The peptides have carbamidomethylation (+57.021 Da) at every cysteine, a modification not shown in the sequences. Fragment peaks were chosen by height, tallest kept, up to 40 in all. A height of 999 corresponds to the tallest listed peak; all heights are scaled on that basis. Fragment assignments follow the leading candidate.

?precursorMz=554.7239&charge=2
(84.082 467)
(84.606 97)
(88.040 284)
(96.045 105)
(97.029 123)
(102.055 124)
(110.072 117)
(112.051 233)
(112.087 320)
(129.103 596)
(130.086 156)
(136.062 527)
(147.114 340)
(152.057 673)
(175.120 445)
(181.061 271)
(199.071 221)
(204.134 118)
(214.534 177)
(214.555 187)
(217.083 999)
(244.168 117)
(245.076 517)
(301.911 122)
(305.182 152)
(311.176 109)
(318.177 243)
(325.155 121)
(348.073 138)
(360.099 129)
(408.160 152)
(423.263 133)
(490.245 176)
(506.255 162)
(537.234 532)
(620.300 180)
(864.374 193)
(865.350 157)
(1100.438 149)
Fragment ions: 84.08 [imm K-NH3], 88.04 [a1], 102.06 [imm E], 129.10 [y1-H2O], 130.09 [y1-NH3], 147.11 [y1], 217.08 [a2], 245.08 [b2], 318.18 [y3], 360.10 [b3], 506.26 [y5], 620.30 [y6], 864.37 [y8]
Matches:
1. DEDENSTGNK, 99%
Modified residues: none
Error: +1.5 ppm
Share of listed intensity explained: 44%
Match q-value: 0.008
Precursor neutral mass: 1107.433 Da
Order taken from the database: D1-E2, S6-T7, G8-N9

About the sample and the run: The sample was prepared from Homo sapiens. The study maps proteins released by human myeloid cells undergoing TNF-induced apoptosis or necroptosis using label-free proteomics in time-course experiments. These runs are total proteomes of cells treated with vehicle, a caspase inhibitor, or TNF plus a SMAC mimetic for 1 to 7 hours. Conditions of this sample: time: 3 h; method: label-free. Protein digestion was performed with trypsin. These are HCD spectra.